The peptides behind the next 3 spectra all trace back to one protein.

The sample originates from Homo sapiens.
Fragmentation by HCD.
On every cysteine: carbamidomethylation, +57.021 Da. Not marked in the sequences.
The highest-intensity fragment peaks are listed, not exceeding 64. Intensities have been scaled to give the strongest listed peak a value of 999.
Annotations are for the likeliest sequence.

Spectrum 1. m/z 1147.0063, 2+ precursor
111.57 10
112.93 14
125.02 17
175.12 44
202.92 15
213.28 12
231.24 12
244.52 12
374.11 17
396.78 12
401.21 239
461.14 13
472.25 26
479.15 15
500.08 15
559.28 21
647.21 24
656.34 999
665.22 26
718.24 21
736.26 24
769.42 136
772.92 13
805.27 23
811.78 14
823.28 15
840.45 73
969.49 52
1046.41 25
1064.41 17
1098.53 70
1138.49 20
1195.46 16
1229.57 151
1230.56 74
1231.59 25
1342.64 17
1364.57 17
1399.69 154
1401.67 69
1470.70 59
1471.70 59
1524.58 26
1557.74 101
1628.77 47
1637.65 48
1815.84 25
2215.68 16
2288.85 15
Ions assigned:
y(1) +R: 175.12
y(3) +PE: 401.21
y(4) +A: 472.25
y(5) +S: 559.28
y(6) +P: 656.34
y(7) +L: 769.42
y(8) +A: 840.45
y(9) +E: 969.49
y(10) +E: 1098.53
y(11) +M: 1229.57
y(12) +L: 1342.64
y(13) +G: 1399.69
y(14) +A: 1470.70
y(15) +S: 1557.74
y(16) +A: 1628.77
b(5): 479.15
b(7) +GE: 665.22
b(8) +A: 736.26
b(9) +S: 823.28
b(12) +AGL: 1064.41
b(13) +M: 1195.46
b(16) +EEA: 1524.58
b(17) +L: 1637.65
b(4)-H2O: 374.11
b(5)-H2O: 461.14
b(7)-H2O: 647.21
b(8)-H2O: 718.24
b(9)-H2O: 805.27
b(12)-H2O: 1046.41
parent-NH3++: 1138.49
y(14) isotope: 1471.70
Best candidate: CSSGSGEASAGLMEEALPSAPER [99%]

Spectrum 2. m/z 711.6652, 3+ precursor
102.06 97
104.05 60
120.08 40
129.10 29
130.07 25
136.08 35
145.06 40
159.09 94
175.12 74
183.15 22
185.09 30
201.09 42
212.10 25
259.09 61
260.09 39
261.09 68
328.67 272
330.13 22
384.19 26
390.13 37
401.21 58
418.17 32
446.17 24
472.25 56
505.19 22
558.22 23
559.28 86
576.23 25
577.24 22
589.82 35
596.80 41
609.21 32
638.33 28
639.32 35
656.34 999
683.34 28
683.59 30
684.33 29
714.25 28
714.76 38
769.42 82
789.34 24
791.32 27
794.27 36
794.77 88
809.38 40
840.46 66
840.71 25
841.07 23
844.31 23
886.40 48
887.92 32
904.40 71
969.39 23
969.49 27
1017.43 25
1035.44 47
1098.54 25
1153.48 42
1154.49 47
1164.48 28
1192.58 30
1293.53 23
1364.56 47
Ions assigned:
y(1) +R: 175.12
y(3) +PE: 401.21
y(4) +A: 472.25
y(5) +S: 559.28
y(6) +P: 656.34
y(6)++: 328.67
y(7) +L: 769.42
y(8) +A: 840.46
y(9) +E: 969.49
y(10) +E: 1098.54
b(6): 505.19
b(7) +A: 576.23
b(10) +SAG: 791.32
b(11) +L: 904.40
b(12) +M: 1035.44
b(13) +E: 1164.48
b(14) +E: 1293.53
b(15) +A: 1364.56
y(3)-NH3: 384.19
y(6)-H2O: 638.33
y(6)-NH3: 639.32
b(7)-H2O: 558.22
b(11)-H2O: 886.40
b(12)-H2O: 1017.43
int. SG: 145.06
int. PS: 185.09
int. EA: 201.09
int. EE: 259.09
int. ME: 261.09
int. EEA: 330.13
int. MEE: 390.13
immonium E: 102.06
immonium M: 104.05
Best candidate: SSGSGEASAGLMEEALPSAPER [99%]

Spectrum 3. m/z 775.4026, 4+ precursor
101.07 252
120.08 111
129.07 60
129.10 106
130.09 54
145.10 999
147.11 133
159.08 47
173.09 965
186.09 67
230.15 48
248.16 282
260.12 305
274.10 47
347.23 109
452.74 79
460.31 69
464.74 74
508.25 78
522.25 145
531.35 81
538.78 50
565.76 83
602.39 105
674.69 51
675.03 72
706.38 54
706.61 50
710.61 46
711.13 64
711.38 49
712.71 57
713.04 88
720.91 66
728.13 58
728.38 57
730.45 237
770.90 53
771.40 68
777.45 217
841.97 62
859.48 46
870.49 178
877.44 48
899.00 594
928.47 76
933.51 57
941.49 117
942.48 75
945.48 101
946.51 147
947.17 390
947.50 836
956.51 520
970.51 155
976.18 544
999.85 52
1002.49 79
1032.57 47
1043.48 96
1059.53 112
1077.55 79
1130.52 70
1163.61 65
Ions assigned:
y(1) +K: 147.11
y(2) +T: 248.16
y(3) +V: 347.23
y(4) +L: 460.31
y(5) +A: 531.35
y(6) +A: 602.39
y(8) +GA: 730.45
y(9) +E: 859.48
y(10) +S: 946.51
y(14)++: 720.91
y(15)++ +L: 777.45
y(16)++ +E: 841.97
y(17)++ +G: 870.49
y(18)++ +G: 899.00
y(19)++ +D: 956.51
y(22)++ +GGQ: 1077.55
y(28)+++: 947.17
y(29)+++ +S: 976.18
y(30)+++ +A: 999.85
b(2) +TA: 173.09
b(3) +S: 260.12
b(9): 945.48
b(10) +G: 1002.49
b(11) +G: 1059.53
y(1)-H2O: 129.10
y(1)-NH3: 130.09
y(2)-H2O: 230.15
y(19)-H2O++: 947.50
a(2): 145.10
parent-H2O++++: 770.90
int. GA: 129.07
int. AS: 159.08
int. GQ: 186.09
int. SEG: 274.10
immonium Q: 101.07
immonium F: 120.08
Best candidate: TASPLRDGFGGQDGGELRPLQSEGAAALVTK [99%]

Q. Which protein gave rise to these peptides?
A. Prolyl hydroxylase EGLN2 (EGLN2, Q96KS0).

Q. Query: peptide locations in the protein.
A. TASPLRDGFGGQDGGELRPLQSEGAAALVTK (72-102), CSSGSGEASAGLMEEALPSAPER (154-176), SSGSGEASAGLMEEALPSAPER (155-176).

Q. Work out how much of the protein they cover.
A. Coverage = 54/407 residues = 13%.